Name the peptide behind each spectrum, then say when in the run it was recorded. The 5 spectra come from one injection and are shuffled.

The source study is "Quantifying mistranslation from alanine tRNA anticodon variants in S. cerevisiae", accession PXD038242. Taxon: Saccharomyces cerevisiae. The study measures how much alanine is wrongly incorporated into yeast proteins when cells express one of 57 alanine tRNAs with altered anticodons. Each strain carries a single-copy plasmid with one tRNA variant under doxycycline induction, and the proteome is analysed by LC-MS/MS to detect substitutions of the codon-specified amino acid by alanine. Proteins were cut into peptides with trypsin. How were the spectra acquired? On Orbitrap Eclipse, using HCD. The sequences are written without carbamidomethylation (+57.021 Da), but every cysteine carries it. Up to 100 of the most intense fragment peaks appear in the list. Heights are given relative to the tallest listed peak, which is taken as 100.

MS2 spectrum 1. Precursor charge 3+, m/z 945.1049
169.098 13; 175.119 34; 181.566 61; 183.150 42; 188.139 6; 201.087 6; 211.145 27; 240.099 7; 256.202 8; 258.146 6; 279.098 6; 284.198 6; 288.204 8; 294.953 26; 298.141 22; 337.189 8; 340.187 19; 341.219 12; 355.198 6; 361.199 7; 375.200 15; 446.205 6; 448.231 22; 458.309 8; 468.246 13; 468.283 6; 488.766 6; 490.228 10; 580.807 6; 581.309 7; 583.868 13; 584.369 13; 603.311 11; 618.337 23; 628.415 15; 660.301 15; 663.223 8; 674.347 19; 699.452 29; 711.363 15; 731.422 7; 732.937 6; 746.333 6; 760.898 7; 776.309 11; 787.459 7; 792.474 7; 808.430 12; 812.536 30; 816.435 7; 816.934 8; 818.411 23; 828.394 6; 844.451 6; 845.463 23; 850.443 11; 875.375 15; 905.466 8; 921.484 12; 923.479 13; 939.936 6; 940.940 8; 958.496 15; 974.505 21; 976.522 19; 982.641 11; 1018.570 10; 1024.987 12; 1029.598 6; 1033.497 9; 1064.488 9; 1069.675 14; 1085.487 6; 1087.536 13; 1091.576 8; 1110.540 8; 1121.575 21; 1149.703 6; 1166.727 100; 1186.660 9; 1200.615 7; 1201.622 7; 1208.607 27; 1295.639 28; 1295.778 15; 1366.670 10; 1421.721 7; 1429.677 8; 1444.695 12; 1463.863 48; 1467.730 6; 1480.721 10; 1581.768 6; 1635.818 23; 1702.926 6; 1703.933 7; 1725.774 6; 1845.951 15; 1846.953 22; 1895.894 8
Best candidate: GADCCVLVYDVTNASSFENIK[Acetyl]SWR - confident, 99%
Peaks accounted for:
| m/z | ion |
|---|---|
| 175.12 | y1 |
| 361.20 | y2 |
| 448.23 | y3 |
| 618.34 | y4 |
| 663.22 | b6 |
| 731.42 | y5 |
| 776.31 | b7 |
| 845.46 | y6 |
| 875.38 | b8 |
| 974.51 | y7 |
| 1121.58 | y8 |
| 1208.61 | y9 |
| 1295.64 | y10 |
| 1366.67 | y11 |
| 1480.72 | y12 |
| 1581.77 | y13 |
Elution time: 86.6 minutes

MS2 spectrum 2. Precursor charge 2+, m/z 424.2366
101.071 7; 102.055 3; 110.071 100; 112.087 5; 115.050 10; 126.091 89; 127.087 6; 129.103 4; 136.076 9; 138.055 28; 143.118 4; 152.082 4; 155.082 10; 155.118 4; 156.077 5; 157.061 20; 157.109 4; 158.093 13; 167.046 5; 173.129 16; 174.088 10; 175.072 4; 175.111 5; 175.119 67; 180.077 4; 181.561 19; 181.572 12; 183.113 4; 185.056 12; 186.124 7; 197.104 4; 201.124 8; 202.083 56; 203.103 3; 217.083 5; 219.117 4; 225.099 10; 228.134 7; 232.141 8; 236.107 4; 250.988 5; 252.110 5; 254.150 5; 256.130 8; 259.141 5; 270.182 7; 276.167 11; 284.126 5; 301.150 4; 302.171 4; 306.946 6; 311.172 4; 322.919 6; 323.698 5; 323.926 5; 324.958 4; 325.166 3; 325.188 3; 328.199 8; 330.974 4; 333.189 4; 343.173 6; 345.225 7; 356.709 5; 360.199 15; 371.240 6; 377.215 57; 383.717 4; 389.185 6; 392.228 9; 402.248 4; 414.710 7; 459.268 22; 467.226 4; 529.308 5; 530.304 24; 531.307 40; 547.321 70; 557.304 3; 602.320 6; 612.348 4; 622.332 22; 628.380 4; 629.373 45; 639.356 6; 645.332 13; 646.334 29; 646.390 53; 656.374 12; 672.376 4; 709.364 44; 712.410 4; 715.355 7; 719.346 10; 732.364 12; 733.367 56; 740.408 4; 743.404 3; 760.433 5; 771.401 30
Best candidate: SNVK[Acetyl]TTR - confident, 99%
Peaks accounted for:
| m/z | ion |
|---|---|
| 112.09 | imm. R-NH3 |
| 126.09 | imm. K(ac)-NH3 |
| 143.12 | imm. K(ac) |
| 157.11 | y1-H2O |
| 158.09 | y1-NH3 |
| 174.09 | a2 |
| 175.12 | y1 |
| 185.06 | b2-NH3 |
| 202.08 | b2 |
| 259.14 | y2-NH3 |
| 276.17 | y2 |
| 284.13 | b3-NH3 |
| 301.15 | b3 |
| 323.70 | y5^2 |
| 377.22 | y3 |
| 529.31 | y4-H2O |
| 547.32 | y4 |
| 628.38 | y5-H2O |
| 646.39 | y5 |
| 743.40 | y6-NH3 |
| 760.43 | y6 |
Elution time: 10.2 minutes

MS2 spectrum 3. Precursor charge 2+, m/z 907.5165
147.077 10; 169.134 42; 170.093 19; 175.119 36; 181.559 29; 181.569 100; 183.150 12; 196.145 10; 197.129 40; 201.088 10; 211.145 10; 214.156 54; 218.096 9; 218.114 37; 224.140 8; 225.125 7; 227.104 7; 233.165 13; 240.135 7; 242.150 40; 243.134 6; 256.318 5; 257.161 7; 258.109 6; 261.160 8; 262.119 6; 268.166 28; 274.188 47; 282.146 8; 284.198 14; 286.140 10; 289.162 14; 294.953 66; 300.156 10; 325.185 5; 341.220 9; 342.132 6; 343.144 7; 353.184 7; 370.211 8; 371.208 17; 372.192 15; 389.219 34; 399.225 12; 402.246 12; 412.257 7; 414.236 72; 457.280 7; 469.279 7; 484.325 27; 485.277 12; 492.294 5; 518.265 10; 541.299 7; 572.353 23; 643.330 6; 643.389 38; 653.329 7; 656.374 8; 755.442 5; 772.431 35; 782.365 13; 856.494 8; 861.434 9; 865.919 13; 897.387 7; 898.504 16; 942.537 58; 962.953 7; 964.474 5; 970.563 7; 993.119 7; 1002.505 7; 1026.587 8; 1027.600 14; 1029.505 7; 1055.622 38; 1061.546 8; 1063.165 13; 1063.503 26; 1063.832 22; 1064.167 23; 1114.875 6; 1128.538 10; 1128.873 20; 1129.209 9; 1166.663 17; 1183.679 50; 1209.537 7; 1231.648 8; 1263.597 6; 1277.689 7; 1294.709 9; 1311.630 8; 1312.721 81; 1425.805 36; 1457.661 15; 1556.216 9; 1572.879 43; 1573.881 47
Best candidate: QIFIEQLK[Acetyl]EAGLINR - confident, 99%
Peaks accounted for:
| m/z | ion |
|---|---|
| 175.12 | y1 |
| 214.16 | a2 |
| 224.14 | b2-H2O |
| 225.13 | b2-NH3 |
| 242.15 | b2 |
| 258.11 | internal-EAG |
| 284.20 | internal-GLI |
| 289.16 | y2 |
| 341.22 | internal-LIN |
| 371.21 | b3-H2O |
| 372.19 | b3-NH3 |
| 389.22 | b3 |
| 402.25 | y3 |
| 412.26 | internal-QLK[Acetyl] |
| 485.28 | b4-NH3 |
| 518.27 | internal-FIEQ |
| 541.30 | internal-EQLK[Acetyl] |
| 572.35 | y5 |
| 643.39 | y6 |
| 772.43 | y7 |
| 898.50 | parent-H2O^2 |
| 942.54 | y8 |
| 1055.62 | y9 |
| 1166.66 | y10-NH3 |
| 1183.68 | y10 |
| 1294.71 | y11-H2O |
| 1312.72 | y11 |
| 1425.81 | y12 |
| 1572.88 | y13 |
| 1573.88 | y13 isotope |
Elution time: 82.9 minutes

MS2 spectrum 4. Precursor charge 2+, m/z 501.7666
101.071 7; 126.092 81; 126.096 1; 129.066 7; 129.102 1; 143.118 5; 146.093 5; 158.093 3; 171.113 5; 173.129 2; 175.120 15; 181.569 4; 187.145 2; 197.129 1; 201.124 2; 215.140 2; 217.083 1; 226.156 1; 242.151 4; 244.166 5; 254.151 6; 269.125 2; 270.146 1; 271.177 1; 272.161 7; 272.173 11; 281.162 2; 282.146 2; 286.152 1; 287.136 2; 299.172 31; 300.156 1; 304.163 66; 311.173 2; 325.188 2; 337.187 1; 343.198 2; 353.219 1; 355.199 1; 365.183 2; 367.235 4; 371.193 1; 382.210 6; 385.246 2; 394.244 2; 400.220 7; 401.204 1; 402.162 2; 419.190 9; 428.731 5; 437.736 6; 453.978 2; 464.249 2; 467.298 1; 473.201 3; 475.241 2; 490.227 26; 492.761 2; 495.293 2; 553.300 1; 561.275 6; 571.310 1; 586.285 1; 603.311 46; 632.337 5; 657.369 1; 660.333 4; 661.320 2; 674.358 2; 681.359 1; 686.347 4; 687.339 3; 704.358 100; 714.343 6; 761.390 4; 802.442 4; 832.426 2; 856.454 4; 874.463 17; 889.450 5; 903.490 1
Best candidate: GAK[Acetyl]TLADER - confident, 99%
Peaks accounted for:
| m/z | ion |
|---|---|
| 101.07 | a2 |
| 126.09 | imm. K(ac)-NH3 |
| 129.07 | b2 |
| 143.12 | imm. K(ac) |
| 158.09 | y1-NH3 |
| 175.12 | y1 |
| 187.15 | internal-TL-CO |
| 197.13 | internal-TL-H2O |
| 215.14 | internal-TL |
| 242.15 | internal-AK[Acetyl] |
| 244.17 | internal-K[Acetyl]T-CO |
| 254.15 | internal-K[Acetyl]T-H2O |
| 271.18 | a3 |
| 272.16 | internal-K[Acetyl]T |
| 281.16 | b3-H2O |
| 282.15 | b3-NH3 |
| 286.15 | y2-H2O |
| 287.14 | y2-NH3 |
| 299.17 | b3 |
| 300.16 | internal-LAD |
| 304.16 | y2 |
| 325.19 | internal-AK[Acetyl]T-H2O |
| 343.20 | internal-AK[Acetyl]T |
| 367.24 | internal-K[Acetyl]TL-H2O |
| 382.21 | b4-H2O |
| 385.25 | internal-K[Acetyl]TL |
| 400.22 | b4 |
| 401.20 | internal-TLAD |
| 402.16 | y3-NH3 |
| 419.19 | y3 |
| 428.73 | y7-H2O^2 |
| 437.74 | y7^2 |
| 464.25 | y8-H2O^2 |
| 473.20 | y4-NH3 |
| 490.23 | y4 |
| 492.76 | parent-H2O^2 |
| 495.29 | b5-H2O |
| 586.29 | y5-NH3 |
| 603.31 | y5 |
| 681.36 | b7-H2O |
| 686.35 | y6-H2O |
| 687.34 | y6-NH3 |
| 704.36 | y6 |
| 856.45 | y7-H2O |
| 874.46 | y7 |
Elution time: 19.1 minutes

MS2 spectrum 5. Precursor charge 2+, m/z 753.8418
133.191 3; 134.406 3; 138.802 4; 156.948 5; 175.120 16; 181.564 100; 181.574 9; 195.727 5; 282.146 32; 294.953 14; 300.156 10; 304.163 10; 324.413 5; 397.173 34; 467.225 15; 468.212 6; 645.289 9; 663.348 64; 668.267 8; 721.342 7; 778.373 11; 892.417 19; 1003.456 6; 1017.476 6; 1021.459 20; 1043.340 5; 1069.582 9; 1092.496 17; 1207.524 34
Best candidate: EK[Acetyl]DAENDPVYER - confident, 98%
Peaks accounted for:
| m/z | ion |
|---|---|
| 175.12 | y1 |
| 282.15 | b2-H2O |
| 300.16 | b2 |
| 304.16 | y2 |
| 397.17 | b3-H2O |
| 467.23 | y3 |
| 468.21 | b4-H2O |
| 663.35 | y5 |
| 778.37 | y6 |
| 892.42 | y7 |
| 1003.46 | y8-H2O |
| 1021.46 | y8 |
| 1092.50 | y9 |
| 1207.52 | y10 |
Elution time: 24.7 minutes